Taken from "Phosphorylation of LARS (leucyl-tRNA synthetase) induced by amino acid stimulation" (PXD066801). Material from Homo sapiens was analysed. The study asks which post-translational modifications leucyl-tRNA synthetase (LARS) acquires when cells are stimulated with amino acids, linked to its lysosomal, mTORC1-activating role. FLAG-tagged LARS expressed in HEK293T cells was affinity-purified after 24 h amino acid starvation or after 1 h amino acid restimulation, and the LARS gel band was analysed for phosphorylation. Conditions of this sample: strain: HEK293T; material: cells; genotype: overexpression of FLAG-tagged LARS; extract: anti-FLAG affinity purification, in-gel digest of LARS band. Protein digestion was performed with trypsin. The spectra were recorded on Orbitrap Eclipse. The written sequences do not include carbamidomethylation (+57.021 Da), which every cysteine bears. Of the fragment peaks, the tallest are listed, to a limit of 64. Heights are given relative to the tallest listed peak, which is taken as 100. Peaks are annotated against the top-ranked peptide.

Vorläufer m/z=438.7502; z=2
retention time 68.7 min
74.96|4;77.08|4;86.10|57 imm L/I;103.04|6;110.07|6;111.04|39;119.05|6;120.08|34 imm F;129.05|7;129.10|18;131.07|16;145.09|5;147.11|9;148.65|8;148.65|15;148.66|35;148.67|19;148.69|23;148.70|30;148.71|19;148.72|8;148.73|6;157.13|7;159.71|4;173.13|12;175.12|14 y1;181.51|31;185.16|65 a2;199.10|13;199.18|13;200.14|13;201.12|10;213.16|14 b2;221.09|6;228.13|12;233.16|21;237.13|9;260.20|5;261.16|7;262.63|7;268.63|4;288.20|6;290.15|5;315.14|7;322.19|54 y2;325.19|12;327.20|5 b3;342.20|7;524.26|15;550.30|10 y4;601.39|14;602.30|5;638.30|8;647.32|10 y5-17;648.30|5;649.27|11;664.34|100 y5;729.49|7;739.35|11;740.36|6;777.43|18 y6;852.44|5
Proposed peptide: VINIDFR
Posterior probability: 95%
Mods: none
Intensity explained: 40%
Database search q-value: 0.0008
Precursor neutral mass: 875.486 Da
Residues whose order the peaks leave open: I4-D5